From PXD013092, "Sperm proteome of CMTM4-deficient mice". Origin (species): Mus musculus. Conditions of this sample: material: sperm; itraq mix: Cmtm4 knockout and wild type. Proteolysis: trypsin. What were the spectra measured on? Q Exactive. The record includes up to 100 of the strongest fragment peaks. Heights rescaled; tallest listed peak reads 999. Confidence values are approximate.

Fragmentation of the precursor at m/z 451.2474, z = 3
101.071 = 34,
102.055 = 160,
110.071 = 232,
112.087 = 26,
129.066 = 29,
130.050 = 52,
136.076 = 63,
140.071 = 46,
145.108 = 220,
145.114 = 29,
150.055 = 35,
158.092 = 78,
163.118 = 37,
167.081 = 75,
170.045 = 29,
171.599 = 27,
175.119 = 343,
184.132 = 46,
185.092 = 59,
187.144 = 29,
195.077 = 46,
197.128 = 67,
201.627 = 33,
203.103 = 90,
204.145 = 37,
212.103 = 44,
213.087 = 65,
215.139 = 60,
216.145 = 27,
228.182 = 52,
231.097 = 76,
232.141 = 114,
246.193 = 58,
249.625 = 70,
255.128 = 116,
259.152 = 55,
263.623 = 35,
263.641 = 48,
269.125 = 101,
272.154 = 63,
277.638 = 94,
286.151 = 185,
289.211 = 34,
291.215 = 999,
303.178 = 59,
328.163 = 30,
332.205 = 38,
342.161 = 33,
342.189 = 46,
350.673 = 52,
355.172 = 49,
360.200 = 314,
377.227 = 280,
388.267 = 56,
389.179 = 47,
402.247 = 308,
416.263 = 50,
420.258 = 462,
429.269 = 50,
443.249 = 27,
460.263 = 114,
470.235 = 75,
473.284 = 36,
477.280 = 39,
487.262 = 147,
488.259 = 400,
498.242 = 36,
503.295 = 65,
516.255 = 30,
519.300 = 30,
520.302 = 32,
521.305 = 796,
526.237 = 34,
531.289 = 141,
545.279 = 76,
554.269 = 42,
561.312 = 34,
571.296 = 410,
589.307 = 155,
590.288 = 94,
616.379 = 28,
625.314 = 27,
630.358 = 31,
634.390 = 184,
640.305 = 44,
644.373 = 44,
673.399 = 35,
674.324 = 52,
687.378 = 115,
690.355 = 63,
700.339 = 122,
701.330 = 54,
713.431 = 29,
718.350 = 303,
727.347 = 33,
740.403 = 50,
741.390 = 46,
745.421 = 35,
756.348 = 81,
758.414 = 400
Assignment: (+144.10)-SQQTEITEK(+144.10)
Probability correct: 99%
Not ruled out: nothing close
Mods: an iTRAQ 4-plex tag on the N-terminus and an iTRAQ 4-plex tag on K9; Calculated monoisotopic mass: 1350.7234 Da; Precursor mass error: -2.3 ppm; Bonds covered: 8 of 8; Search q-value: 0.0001; Protein's organism: Mus musculus; Order taken from the database: none
Annotation: 101.071 imm Q; 102.055 imm E; 145.108 cleaved tag; 187.144 IT-CO internal; 197.128 IT-H2O internal; 201.627 y2-H2O^2+; 203.103 TE-CO internal; 204.145 a1; 213.087 TE-H2O internal; 215.139 IT internal; 231.097 TE internal; 232.141 b1; 291.215 y1; 332.205 a2; 342.189 b2-H2O; 360.200 b2; 402.247 y2-H2O; 420.258 y2; 460.263 a3; 488.259 b3; 503.295 y3-H2O; 521.305 y3; 561.312 a4; 571.296 b4-H2O; 589.307 b4; 616.379 y4-H2O; 634.390 y4; 690.355 a5; 700.339 b5-H2O; 701.330 b5-NH3; 718.350 b5; 745.421 y5-H2O